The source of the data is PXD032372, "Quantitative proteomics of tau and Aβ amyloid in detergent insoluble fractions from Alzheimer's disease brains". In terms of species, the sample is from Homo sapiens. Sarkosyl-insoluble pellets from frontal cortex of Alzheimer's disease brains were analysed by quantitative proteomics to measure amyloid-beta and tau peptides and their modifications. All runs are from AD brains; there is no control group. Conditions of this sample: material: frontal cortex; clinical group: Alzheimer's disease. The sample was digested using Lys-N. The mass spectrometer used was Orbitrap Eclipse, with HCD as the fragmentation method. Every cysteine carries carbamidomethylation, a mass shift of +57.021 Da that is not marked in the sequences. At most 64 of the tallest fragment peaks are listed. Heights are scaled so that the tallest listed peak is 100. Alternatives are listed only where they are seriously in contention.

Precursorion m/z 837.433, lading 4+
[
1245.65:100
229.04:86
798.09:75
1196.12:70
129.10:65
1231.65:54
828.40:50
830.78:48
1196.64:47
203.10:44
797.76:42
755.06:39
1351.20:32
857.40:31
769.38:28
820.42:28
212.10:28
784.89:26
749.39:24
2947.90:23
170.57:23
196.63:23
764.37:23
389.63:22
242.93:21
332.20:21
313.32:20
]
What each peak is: 203.10 [y2 +SP]; 857.40 [y9]; 129.10 [b2 2+ +KK]; 755.06 [b20 3+]; 1196.12 [b22 2+ +AG]; 797.76 [b22 3+]; 1245.65 [b23 2+ +V]; 830.78 [b23 3+]; 1351.20 [b25 2+ +PN]; 212.10 [internal PN]; 798.09 [b22 3+ isotope]
Possible peptides: {"KKELEDLVRREHASIDAQSGAGVPNPSTSASP": "60%"}
Observed mass: 3345.703 Da